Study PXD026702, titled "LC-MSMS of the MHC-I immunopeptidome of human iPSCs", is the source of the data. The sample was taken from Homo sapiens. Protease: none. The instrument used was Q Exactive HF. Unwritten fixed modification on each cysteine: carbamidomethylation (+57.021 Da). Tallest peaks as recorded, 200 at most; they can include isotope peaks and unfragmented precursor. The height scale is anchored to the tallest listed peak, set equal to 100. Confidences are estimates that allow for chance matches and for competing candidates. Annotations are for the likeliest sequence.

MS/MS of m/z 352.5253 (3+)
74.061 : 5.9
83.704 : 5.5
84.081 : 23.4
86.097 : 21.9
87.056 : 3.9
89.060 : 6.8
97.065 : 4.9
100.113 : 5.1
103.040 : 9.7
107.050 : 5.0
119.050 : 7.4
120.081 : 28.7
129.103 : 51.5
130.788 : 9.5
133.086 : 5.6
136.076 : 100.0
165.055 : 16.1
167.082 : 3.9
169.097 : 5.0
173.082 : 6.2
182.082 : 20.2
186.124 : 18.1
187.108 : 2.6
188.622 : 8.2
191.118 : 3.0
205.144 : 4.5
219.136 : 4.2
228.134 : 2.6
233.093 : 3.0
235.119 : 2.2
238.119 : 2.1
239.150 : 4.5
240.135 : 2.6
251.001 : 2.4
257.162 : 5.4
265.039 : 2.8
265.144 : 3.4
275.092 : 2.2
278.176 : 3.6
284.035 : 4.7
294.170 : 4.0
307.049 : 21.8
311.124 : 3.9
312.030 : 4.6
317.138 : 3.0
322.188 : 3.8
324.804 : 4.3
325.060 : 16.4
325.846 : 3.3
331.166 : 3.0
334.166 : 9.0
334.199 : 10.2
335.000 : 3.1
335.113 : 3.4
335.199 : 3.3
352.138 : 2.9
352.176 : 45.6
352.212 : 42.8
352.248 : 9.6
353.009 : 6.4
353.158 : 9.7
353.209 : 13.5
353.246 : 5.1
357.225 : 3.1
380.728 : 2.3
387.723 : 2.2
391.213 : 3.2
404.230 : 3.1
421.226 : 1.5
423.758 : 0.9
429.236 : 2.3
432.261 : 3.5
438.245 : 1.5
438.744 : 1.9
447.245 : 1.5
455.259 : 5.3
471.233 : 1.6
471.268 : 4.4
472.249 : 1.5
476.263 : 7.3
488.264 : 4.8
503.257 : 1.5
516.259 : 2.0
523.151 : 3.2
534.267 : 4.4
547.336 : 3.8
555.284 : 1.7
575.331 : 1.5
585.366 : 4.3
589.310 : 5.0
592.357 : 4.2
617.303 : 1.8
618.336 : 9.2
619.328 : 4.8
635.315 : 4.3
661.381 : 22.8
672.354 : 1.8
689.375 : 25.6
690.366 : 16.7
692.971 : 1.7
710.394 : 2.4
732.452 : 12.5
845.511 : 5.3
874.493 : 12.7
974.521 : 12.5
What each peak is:
182.08  y1 +Y
186.12  b2 +GK
257.16  b3 +A
404.23  b4 +F
661.38  b6 +TR
380.73  b7^2 +V
874.49  b8 +N
534.27  y4-NH3
635.32  y5-NH3
169.10  b2-NH3
239.15  b3-H2O
240.14  b3-NH3
322.19  b6-H2O^2
429.24  b8-NH3^2
357.23  internal TRV
471.27  internal TRVN
476.26  internal AFTR
74.06  immonium T
84.08  immonium K-NH3
87.06  immonium N
120.08  immonium F
136.08  immonium Y
Interpretation: GKAFTRVNY
Probability: 99%
Mods: none
Theoretical neutral mass: 1054.5560 Da
Precursor error: -1.8 ppm
Matched intensity: 33%
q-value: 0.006
From protein: Zinc finger protein 331 (ZNF331, Q9NQX6)
Protein's organism: Homo sapiens
Neutral mass: 1054.554 Da